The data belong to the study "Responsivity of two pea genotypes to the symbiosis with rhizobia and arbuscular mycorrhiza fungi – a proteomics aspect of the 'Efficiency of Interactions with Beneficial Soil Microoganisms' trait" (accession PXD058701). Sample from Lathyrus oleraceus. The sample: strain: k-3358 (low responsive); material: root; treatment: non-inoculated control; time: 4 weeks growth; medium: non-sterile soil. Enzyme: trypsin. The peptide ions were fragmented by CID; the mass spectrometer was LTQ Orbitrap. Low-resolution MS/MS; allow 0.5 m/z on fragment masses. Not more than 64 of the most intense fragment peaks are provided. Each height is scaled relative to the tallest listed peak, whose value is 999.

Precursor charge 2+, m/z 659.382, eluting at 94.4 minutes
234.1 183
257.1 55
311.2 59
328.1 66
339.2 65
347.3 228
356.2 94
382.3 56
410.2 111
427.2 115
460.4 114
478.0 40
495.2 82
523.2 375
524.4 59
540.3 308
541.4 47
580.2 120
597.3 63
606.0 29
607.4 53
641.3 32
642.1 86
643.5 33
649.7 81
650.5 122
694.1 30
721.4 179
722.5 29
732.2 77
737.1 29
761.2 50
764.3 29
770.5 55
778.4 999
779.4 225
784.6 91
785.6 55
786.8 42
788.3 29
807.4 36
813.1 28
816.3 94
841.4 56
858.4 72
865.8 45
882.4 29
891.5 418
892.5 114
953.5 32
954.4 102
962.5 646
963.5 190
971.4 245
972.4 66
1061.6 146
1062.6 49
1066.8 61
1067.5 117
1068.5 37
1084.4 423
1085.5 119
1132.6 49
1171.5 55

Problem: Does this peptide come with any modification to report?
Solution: Modifications to report: none.

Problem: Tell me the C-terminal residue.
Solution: It is lysine (K).

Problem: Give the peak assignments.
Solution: {"234.1": "y2", "347.3": "y3", "460.4": "y4", "607.4": "y5", "721.4": "y6", "778.4": "y7", "891.5": "y8", "962.5": "y9", "1061.6": "y10", "1132.6": "y11", "257.1": "b3", "356.2": "b4", "427.2": "b5", "540.3": "b6", "597.3": "b7", "858.4": "b9", "971.4": "b10", "1084.4": "b11", "1171.5": "b12", "339.2": "b4-NH3", "410.2": "b5-NH3", "523.2": "b6-NH3", "841.4": "b9-NH3", "953.5": "b10-H2O", "954.4": "b10-NH3", "1067.5": "b11-NH3", "328.1": "a4", "650.5": "parent-H2O++", "541.4": "b6 M+1", "722.5": "y6 M+1", "779.4": "y7 M+1", "892.5": "y8 M+1", "963.5": "y9 M+1", "972.4": "b10 M+1", "1062.6": "y10 M+1", "1068.5": "b11-NH3 M+1", "1085.5": "b11 M+1"}

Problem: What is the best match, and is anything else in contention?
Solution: ANAVALGNFLISK (confidence 0.99)